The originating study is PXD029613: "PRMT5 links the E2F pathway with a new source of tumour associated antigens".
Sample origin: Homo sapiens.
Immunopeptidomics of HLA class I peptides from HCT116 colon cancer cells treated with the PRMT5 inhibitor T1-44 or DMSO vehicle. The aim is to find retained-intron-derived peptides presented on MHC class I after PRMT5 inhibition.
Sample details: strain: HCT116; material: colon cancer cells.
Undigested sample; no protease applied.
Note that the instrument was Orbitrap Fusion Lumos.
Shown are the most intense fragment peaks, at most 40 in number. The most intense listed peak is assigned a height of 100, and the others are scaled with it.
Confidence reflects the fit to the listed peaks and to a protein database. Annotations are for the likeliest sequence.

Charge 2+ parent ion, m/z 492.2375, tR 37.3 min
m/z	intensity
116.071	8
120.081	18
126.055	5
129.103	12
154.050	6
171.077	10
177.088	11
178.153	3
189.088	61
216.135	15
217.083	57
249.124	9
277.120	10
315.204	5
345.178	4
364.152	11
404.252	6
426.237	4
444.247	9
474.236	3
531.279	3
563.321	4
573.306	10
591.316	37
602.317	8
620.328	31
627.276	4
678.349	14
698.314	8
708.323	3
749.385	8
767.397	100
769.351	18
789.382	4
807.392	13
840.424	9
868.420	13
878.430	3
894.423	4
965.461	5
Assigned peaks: y2 at 177.088, y4 at 404.252, y6 at 620.328, y7 at 767.397, b2 at 217.083, b3 at 364.152, b6 at 708.323, b7 at 807.392, b8 at 894.423, y6-H2O at 602.317, y7-H2O at 749.385, y8-H2O at 878.430, b7-H2O at 789.382, a2 at 189.088, int(SK) at 216.135, int(EF-CO) at 249.124, int(EF) at 277.120, int(SKV) at 315.204, int(ESK) at 345.178, int(ESKV) at 444.247, imm F at 120.081
Suggested sequence: SEFESKVSA
Conf.: 0.99
Next best: none close
Modified residues: none | Error: -0.3 ppm | Matched intensity: 69% | Bonds covered: 6 of 8 | Protein's organism: Homo sapiens | Neutral mass: 982.460 Da | Order not shown by the fragments: S1-E2, E4-S5